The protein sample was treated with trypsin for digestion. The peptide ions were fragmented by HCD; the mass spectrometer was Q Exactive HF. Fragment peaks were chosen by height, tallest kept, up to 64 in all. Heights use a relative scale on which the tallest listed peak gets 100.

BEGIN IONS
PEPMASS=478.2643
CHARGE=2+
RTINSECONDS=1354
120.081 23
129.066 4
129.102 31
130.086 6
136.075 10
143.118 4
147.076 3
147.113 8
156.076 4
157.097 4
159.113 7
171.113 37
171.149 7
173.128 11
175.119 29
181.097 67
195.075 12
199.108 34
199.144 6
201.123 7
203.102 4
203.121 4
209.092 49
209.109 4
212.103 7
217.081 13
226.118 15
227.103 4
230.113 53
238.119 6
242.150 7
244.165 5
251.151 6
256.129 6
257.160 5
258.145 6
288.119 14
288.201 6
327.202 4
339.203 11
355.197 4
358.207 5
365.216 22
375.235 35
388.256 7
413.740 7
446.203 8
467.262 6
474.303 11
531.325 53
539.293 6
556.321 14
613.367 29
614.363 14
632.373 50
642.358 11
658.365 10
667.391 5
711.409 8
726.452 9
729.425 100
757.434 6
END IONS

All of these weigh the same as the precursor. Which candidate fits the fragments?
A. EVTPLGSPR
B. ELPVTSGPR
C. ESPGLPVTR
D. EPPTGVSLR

EPPTGVSLR, labeled D. Counting the matched b and y ions gives 2 for A, 2 for B, 4 for C and 10 for D.

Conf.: confident, 99%
Peak labels:
129.102,GV-28 internal
157.097,GV internal
173.128,SL-28 internal
175.119,y1
199.108,a2
201.123,SL internal
209.092,b2-18
227.103,b2
238.119,PTG-18 internal
256.129,PTG internal
257.160,y5-18^2+
258.145,TGV internal
288.201,y2
355.197,PTGV internal
358.207,y3-17
365.216,y7^2+
375.235,y3
413.740,y8^2+
474.303,y4
531.325,y5
614.363,y6-18
632.373,y6
711.409,y7-18
729.425,y7